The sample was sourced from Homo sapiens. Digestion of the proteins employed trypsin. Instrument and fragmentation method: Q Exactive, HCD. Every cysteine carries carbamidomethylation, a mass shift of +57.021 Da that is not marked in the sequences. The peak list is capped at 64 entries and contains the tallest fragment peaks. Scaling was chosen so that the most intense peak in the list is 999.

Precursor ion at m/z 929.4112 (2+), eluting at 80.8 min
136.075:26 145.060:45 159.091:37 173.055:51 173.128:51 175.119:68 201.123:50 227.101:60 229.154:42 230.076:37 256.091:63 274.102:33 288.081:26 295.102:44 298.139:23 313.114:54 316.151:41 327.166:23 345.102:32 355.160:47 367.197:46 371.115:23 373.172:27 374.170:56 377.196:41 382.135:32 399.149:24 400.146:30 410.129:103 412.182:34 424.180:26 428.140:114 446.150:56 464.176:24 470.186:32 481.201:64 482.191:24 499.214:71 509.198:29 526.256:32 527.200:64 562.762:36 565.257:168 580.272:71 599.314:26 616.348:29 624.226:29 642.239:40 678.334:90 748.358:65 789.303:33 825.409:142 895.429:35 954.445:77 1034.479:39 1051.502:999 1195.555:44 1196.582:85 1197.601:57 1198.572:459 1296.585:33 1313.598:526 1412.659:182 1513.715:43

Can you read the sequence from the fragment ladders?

The neutral mass is 1856.808 Da for the 2+ precursor at m/z 929.4112.

y-ion series, C-terminus onward, starting at 19.018 (water plus a proton):
y1 175.119: +156.101 = R
y3 377.196: +202.077 = a gap (could be A + M, or D + S, or T + T, in either order)
y5 565.257: +188.061 = a gap (could be G + M, or S + T, in either order)
y6 678.334: +113.077 = L/I
y7 825.409: +147.075 = F
y8 954.445: +129.036 = E
y9 1051.502: +97.057 = P
y10 1198.572: +147.070 = F
y11 1313.598: +115.026 = D
y12 1412.659: +99.061 = V
y13 1513.715: +101.056 = T
Difference between MH+ and the last y ion: 344.10 = a gap (residues unknown)

In the b series, reading runs from the N-terminus and begins at a proton (1.007):
b2 173.055: +172.048 = a gap (could be D + G, in either order)
b3 288.081: +115.026 = maybe D
b4 345.102: +57.021 = G
b5 446.150: +101.048 = T

These singly charged ions give only part of the sequence: [gap 172.048][gap 115.026]GTVDFPEFL[gap 188.061][gap 202.077]R. Any L could be I.

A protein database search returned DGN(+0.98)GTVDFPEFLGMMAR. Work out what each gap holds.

- DG: calculated 172.048, observed 172.048
- N(+0.98): calculated 115.027, observed 115.026
- GM: calculated 188.062, observed 188.061
- MA: calculated 202.078, observed 202.077
Total: 1856.807 Da calculated, 1856.808 Da from the precursor.

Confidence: 0.99
Labelled peaks: 145.060 a2, 173.055 b2, 173.128 int. TV-CO, 175.119 y1, 201.123 int. TV, 227.101 int. PE, 230.076 int. GN(+0.98)G, 256.091 int. N(+0.98)GT-H2O, 274.102 int. N(+0.98)GT, 288.081 b3, 298.139 int. TVD-H2O, 316.151 int. TVD, 345.102 b4, 373.172 int. N(+0.98)GTV, 374.170 int. FPE, 377.196 y3, 428.140 b5-H2O, 446.150 b5, 526.256 y9^2+, 565.257 y5, 642.239 b7-H2O, 678.334 y6, 748.358 y13-H2O^2+, 789.303 b8-H2O, 825.409 y7, 954.445 y8, 1034.479 y9-NH3, 1051.502 y9, 1198.572 y10, 1313.598 y11, 1412.659 y12, 1513.715 y13